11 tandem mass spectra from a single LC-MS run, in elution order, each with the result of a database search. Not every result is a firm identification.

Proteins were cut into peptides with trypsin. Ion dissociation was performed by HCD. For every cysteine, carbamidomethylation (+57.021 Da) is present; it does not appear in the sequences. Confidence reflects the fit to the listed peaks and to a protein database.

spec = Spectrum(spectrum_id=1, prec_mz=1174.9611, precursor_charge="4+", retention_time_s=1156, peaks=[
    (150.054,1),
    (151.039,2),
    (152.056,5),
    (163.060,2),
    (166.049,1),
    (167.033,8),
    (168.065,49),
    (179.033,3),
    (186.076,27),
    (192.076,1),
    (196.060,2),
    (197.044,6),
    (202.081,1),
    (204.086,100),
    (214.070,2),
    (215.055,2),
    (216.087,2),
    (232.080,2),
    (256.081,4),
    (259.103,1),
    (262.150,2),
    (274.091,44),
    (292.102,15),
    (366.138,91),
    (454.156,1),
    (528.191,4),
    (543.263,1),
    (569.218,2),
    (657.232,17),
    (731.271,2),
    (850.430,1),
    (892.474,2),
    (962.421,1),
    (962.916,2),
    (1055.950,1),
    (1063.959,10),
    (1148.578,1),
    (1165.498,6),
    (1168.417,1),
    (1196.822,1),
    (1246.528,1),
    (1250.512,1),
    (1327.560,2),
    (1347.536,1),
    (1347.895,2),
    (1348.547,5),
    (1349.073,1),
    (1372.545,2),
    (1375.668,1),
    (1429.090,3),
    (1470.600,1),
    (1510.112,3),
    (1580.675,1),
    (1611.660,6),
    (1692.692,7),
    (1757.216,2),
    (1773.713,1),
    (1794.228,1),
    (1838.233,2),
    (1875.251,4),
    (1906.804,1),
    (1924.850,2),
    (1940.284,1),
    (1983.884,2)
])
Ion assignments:
262.15 → y2+ +SR
543.26 → y5+ +SGH
202.08 → b2+ +NS
259.10 → b3+ +G
1372.55 → y13-NH3+
168.07 → oxonium HexNAc-2H2O
186.08 → oxonium HexNAc-H2O
204.09 → oxonium HexNAc
274.09 → oxonium NeuAc-H2O
292.10 → oxonium NeuAc
366.14 → oxonium HexHexNAc
528.19 → oxonium Hex2HexNAc
657.23 → oxonium HexHexNAcNeuAc
962.42 → Y0++
1063.96 → Y1++
1165.50 → Y2++
1246.53 → Y3++
1327.56 → Y4++
962.92 → Y0++ M+1
Peptide: NSGLYTCQAN[Glycan:HexNAc6Hex6NeuAc2]NSASGHSR (prob. 90%)
Elemental formula: C181H290N36O106S
Mass error: +0.5 ppm
Cleavages seen: 4 of 17
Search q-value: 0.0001
Precursor neutral mass: 4695.815 Da

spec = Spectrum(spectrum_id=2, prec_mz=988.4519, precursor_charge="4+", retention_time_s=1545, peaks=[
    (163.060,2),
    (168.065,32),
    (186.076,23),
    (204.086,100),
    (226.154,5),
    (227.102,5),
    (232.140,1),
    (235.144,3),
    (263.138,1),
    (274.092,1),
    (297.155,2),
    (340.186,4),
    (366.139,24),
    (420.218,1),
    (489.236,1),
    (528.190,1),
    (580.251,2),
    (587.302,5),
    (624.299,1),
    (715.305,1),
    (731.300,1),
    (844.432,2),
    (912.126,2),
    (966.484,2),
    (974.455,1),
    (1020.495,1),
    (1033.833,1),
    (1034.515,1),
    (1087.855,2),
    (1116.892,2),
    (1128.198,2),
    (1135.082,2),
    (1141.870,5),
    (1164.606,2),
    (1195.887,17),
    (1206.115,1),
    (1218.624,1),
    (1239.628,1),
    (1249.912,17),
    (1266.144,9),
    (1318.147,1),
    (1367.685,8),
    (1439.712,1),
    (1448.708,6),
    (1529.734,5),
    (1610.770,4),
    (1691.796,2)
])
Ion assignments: none made
Peptide: no reliable match
Precursor neutral mass: 3949.778 Da

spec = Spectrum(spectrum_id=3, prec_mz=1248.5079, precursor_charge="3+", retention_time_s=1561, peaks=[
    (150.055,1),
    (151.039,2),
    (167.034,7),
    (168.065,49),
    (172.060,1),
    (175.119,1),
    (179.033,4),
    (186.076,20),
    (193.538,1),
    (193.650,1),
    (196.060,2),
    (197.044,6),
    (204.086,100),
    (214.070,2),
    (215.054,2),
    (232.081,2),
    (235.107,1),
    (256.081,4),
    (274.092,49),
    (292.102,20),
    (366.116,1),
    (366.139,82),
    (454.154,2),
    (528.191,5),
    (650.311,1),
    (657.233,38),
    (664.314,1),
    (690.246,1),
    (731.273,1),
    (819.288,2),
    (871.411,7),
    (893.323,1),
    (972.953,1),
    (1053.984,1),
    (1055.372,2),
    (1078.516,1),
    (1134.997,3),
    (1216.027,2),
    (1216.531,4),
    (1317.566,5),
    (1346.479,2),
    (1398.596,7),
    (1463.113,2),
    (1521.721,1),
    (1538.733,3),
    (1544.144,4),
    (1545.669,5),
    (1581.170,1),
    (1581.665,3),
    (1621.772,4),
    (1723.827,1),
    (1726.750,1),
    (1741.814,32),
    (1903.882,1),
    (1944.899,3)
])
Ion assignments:
175.12 → y1+ +R
235.11 → b2+ +AY
664.31 → b6+
168.07 → oxonium HexNAc-2H2O
186.08 → oxonium HexNAc-H2O
204.09 → oxonium HexNAc
274.09 → oxonium NeuAc-H2O
292.10 → oxonium NeuAc
366.14 → oxonium HexHexNAc
528.19 → oxonium Hex2HexNAc
657.23 → oxonium HexHexNAcNeuAc
871.41 → Y1++
972.95 → Y2++
1053.98 → Y3++
1135.00 → Y4++
1216.03 → Y5++
1538.73 → Y0+
1741.81 → Y1+
1944.90 → Y2+
1216.53 → Y5++ M+1
Peptide: AYVCGIQNSVSAN[Glycan:HexNAc4Hex5NeuAc2]R (prob. 90%)
Elemental formula: C147H239N27O83S
Mass error: -0.3 ppm
Cleavages seen: 3 of 13
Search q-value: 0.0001
Precursor neutral mass: 3742.502 Da

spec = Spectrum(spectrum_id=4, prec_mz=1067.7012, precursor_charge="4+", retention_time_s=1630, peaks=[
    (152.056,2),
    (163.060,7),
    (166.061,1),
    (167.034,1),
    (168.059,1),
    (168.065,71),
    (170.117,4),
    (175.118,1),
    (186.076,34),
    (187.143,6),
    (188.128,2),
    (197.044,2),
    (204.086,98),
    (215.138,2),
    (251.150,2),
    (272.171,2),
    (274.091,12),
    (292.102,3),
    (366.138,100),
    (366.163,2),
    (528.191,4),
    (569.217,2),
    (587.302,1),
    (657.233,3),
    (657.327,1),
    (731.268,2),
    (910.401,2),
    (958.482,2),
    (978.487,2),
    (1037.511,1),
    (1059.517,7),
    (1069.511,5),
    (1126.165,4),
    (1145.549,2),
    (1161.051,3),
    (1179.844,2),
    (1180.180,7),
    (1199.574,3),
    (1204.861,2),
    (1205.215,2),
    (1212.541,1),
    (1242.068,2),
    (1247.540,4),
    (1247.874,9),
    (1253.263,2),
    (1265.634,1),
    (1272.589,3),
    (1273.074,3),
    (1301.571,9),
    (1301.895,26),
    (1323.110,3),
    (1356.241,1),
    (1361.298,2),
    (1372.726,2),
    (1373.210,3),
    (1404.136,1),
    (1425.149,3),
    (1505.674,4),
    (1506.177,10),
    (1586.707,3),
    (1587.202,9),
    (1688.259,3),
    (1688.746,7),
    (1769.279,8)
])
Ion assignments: none made
Peptide: unidentified
Precursor neutral mass: 4266.776 Da

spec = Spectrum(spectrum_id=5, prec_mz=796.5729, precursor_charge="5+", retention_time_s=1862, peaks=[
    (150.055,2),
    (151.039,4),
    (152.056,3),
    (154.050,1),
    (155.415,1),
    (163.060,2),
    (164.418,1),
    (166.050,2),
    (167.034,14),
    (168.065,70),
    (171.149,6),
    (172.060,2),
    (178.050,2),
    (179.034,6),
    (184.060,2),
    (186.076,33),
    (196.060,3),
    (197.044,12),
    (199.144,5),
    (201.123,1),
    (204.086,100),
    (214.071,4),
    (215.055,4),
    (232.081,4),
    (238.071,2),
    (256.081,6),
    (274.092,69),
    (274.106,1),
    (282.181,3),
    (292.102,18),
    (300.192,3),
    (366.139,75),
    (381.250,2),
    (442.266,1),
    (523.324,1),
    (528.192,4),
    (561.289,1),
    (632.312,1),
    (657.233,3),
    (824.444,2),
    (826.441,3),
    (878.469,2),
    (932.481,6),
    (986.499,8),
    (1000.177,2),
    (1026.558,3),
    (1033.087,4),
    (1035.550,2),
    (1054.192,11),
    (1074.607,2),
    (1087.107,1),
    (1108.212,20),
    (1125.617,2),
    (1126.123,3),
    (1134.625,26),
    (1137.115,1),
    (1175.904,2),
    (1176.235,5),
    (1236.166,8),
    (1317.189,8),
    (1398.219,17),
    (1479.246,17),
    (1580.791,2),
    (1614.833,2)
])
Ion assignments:
561.29 → y5+
826.44 → y7+ +HK
1026.56 → y9+ +SI
199.14 → b2+ +VV
300.19 → b3+ +T
282.18 → b3-H2O+
381.25 → b4-H2O+
523.32 → b6-H2O+
171.15 → a2+
168.07 → oxonium HexNAc-2H2O
186.08 → oxonium HexNAc-H2O
204.09 → oxonium HexNAc
274.09 → oxonium NeuAc-H2O
292.10 → oxonium NeuAc
366.14 → oxonium HexHexNAc
528.19 → oxonium Hex2HexNAc
657.23 → oxonium HexHexNAcNeuAc
824.44 → Y2+++
878.47 → Y3+++
932.48 → Y4+++
986.50 → Y5+++
1033.09 → Y0++
1134.63 → Y1++
1236.17 → Y2++
1317.19 → Y3++
1398.22 → Y4++
1479.25 → Y5++
201.12 → internal VT
Peptide: VVTVAALGTN[Glycan:HexNAc4Hex5NeuAc1]ISIHKDEIGK (prob. 90%)
Elemental formula: C164H276N30O82
Mass error: -1.7 ppm
Cleavages seen: 5 of 19
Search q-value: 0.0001
Precursor neutral mass: 3977.828 Da

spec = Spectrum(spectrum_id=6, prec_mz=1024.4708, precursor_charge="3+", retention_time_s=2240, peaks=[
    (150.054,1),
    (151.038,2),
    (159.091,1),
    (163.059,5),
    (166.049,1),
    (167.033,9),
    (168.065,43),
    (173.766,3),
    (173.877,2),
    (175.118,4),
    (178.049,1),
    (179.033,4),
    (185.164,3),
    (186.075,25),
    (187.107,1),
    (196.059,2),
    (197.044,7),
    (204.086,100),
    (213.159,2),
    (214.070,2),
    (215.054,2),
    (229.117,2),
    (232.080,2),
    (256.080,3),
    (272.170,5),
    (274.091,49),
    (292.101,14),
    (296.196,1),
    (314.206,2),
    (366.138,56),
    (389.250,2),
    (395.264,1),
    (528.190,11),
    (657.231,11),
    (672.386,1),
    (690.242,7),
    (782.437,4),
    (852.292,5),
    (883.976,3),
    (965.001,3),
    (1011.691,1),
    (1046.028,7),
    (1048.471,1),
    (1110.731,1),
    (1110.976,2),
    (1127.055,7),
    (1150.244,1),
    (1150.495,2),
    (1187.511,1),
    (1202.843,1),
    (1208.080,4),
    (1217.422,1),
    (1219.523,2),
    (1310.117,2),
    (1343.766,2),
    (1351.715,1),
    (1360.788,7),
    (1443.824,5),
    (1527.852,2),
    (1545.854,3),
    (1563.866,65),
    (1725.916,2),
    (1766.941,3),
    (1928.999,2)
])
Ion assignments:
175.12 → y1+ +R
389.25 → y3+ +TL
213.16 → b2+ +VI
314.21 → b3+ +T
296.20 → b3-H2O+
395.26 → b4-H2O+
185.16 → a2+
168.07 → oxonium HexNAc-2H2O
186.08 → oxonium HexNAc-H2O
204.09 → oxonium HexNAc
274.09 → oxonium NeuAc-H2O
292.10 → oxonium NeuAc
366.14 → oxonium HexHexNAc
528.19 → oxonium Hex2HexNAc
657.23 → oxonium HexHexNAcNeuAc
782.44 → Y1++
883.98 → Y2++
965.00 → Y3++
1046.03 → Y4++
1127.06 → Y5++
1360.79 → Y0+
1563.87 → Y1+
1766.94 → Y2+
1929.00 → Y3+
Peptide: VITVQVAN[Glycan:HexNAc3Hex5NeuAc1]FTLR (prob. 90%)
Elemental formula: C127H211N21O65
Mass error: +1.8 ppm
Cleavages seen: 4 of 11
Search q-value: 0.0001
Precursor neutral mass: 3070.391 Da

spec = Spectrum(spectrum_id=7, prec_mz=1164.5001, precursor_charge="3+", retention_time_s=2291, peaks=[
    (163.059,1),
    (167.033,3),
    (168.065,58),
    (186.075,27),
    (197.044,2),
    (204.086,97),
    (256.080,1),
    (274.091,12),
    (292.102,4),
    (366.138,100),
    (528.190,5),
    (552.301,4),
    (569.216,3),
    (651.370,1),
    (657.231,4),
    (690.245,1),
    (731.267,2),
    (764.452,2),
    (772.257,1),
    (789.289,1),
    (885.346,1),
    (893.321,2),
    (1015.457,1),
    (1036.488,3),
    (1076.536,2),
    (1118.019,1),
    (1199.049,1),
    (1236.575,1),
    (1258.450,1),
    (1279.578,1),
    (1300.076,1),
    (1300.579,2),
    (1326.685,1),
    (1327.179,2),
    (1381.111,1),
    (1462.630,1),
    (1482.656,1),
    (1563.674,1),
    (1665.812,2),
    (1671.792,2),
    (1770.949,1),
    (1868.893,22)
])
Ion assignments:
552.30 → y4+
651.37 → y5+ +V
764.45 → y6+ +L
789.29 → b7+
1015.46 → b9+ +IL
772.26 → b7-NH3+
885.35 → b8-NH3+
168.07 → oxonium HexNAc-2H2O
186.08 → oxonium HexNAc-H2O
204.09 → oxonium HexNAc
366.14 → oxonium HexHexNAc
528.19 → oxonium Hex2HexNAc
1036.49 → Y2++
1279.58 → Y5++
1665.81 → Y0+
1868.89 → Y1+
Peptide: DNATEEEILVYLEK, glycosylated (about 1826 Da of glycan, composition uncertain) (prob. 90%)
Precursor neutral mass: 3490.478 Da

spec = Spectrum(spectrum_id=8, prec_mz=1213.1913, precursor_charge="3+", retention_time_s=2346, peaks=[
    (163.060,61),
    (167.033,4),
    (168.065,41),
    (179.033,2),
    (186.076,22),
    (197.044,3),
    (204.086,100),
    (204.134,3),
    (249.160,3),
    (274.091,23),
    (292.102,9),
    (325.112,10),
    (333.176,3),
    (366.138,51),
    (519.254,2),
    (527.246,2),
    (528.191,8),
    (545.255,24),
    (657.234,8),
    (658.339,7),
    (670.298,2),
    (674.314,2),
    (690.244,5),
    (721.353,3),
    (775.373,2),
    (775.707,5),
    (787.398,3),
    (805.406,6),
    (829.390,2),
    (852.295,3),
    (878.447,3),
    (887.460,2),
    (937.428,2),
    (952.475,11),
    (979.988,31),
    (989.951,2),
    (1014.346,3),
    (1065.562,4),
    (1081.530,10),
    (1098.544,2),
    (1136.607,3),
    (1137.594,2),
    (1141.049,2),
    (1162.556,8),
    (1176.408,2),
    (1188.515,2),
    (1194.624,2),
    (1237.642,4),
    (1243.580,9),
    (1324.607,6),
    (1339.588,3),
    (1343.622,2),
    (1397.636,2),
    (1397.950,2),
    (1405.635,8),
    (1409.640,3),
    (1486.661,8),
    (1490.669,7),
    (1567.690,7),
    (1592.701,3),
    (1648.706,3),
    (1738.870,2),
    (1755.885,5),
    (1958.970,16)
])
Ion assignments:
204.13 → y2+ +GK
333.18 → y3+ +E
545.26 → y5+ +PD
658.34 → y6+ +L
805.41 → y7+ +F
952.48 → y8+ +F
1065.56 → y9+ +I
1237.64 → y11+ +TA
519.25 → b5+
527.25 → y5-H2O+
674.31 → b7-NH3+
787.40 → b8-NH3+
1081.53 → b10-NH3+
1194.62 → b11-NH3+
249.16 → a2+
168.07 → oxonium HexNAc-2H2O
186.08 → oxonium HexNAc-H2O
204.09 → oxonium HexNAc
274.09 → oxonium NeuAc-H2O
292.10 → oxonium NeuAc
366.14 → oxonium HexHexNAc
528.19 → oxonium Hex2HexNAc
657.23 → oxonium HexHexNAcNeuAc
721.35 → Y2+++
775.37 → Y3+++
829.39 → Y4+++
878.45 → Y0++
979.99 → Y1++
1162.56 → Y3++
1243.58 → Y4++
1324.61 → Y5++
1755.89 → Y0+
1958.97 → Y1+
775.71 → Y3+++ M+1
Peptide: YLGNATAIFFLPDEGK carrying about 1882 Da of N-glycan of unsettled composition (prob. 90%)
Precursor neutral mass: 3636.552 Da

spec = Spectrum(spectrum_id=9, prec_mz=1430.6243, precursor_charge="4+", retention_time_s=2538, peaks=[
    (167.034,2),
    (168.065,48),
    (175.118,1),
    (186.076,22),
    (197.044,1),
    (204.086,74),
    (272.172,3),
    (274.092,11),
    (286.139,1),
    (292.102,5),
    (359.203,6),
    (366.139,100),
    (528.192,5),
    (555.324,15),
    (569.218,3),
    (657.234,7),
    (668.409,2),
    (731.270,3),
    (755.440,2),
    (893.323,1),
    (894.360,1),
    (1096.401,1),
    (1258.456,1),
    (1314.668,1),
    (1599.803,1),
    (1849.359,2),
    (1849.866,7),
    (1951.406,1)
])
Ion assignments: none made
Peptide: none found
Precursor neutral mass: 5718.468 Da

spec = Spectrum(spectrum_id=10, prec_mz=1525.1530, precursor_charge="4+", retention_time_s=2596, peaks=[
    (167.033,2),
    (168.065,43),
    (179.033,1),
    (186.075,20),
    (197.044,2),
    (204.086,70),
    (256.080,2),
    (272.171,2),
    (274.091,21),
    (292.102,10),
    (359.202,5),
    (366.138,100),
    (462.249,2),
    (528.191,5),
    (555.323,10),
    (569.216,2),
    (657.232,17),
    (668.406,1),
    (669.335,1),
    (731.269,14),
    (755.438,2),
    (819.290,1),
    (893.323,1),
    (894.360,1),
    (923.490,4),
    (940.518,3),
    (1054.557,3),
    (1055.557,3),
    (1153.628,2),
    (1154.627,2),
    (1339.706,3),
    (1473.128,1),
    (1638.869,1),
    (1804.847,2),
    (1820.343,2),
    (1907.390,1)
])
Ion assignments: none made
Peptide: none found
Precursor neutral mass: 6096.583 Da

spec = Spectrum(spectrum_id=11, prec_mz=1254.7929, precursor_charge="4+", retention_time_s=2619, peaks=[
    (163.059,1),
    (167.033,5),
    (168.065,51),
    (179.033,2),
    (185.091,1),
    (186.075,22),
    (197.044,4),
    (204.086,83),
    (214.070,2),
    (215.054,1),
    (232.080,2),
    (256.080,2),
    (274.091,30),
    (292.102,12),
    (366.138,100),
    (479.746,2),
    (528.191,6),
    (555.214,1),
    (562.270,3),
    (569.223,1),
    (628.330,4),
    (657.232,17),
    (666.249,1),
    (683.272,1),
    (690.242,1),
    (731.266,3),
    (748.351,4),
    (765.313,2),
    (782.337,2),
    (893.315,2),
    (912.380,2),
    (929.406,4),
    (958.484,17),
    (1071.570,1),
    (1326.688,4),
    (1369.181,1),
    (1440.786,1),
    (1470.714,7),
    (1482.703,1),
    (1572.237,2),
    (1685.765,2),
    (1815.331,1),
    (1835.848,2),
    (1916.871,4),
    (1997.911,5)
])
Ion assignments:
562.27 → y5+
748.35 → y6+ +W
958.48 → y8+ +PI
479.75 → y8++
1071.57 → y9+ +I
628.33 → y11++ +PS
1326.69 → y12+ +A
555.21 → b5+
683.27 → b6+ +Q
782.34 → b7+ +V
929.41 → b8+ +F
1482.70 → b14+
666.25 → b6-NH3+
765.31 → b7-NH3+
912.38 → b8-NH3+
168.07 → oxonium HexNAc-2H2O
186.08 → oxonium HexNAc-H2O
204.09 → oxonium HexNAc
274.09 → oxonium NeuAc-H2O
292.10 → oxonium NeuAc
366.14 → oxonium HexHexNAc
528.19 → oxonium Hex2HexNAc
657.23 → oxonium HexHexNAcNeuAc
1369.18 → Y0++
1470.71 → Y1++
1572.24 → Y2++
1815.33 → Y5++
185.09 → internal PS
Peptide: NPNNDQVFPN[Glycan:HexNAc5Hex6NeuAc1]GTLAPSIPIWGGSWR (prob. 90%)
Elemental formula: C211H323N41O99
Mass error: -1.5 ppm
Cleavages seen: 10 of 24
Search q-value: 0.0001
Precursor neutral mass: 5015.142 Da